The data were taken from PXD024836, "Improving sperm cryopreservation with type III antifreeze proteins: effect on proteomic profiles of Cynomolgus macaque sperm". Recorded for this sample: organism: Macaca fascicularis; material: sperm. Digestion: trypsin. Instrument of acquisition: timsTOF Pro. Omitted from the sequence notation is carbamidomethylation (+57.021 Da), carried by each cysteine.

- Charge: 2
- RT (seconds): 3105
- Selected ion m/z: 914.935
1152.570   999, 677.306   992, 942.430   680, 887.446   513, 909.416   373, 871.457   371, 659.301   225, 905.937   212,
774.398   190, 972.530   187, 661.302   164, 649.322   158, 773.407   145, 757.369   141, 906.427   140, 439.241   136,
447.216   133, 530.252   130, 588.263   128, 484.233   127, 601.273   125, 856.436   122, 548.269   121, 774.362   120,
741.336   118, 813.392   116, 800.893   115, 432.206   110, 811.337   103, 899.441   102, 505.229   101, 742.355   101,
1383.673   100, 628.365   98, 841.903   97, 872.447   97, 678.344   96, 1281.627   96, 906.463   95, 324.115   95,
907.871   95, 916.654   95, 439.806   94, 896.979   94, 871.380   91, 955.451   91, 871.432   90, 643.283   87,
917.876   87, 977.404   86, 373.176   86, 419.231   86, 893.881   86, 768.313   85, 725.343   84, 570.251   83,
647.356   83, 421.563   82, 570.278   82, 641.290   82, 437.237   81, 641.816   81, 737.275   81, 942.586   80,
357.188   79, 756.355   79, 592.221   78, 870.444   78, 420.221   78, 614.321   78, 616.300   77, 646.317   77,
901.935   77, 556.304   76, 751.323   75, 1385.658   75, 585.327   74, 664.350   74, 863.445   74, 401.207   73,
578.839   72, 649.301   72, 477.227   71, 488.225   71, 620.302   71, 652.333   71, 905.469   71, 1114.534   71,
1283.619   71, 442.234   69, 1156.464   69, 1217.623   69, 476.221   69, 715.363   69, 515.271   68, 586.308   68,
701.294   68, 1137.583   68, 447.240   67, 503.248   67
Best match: FGIETEPIPEDIEDPK [0.90]
Modified residues: none; Elemental formula: C82H125N17O30; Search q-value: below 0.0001; Precursor neutral mass: 1827.855 Da; Order not shown by the fragments: F1-I3, P9-K16
Fragment matches:
  942.430 y8
  1152.570 y10
  1281.627 y11
  756.355 y13++
  447.216 b4
  548.269 b5
  677.306 b6
  774.362 b7
  887.446 b8
  530.252 b5-H2O
  659.301 b6-H2O
  905.937 parent-H2O++
  906.427 parent-NH3++
  437.237 int EPIP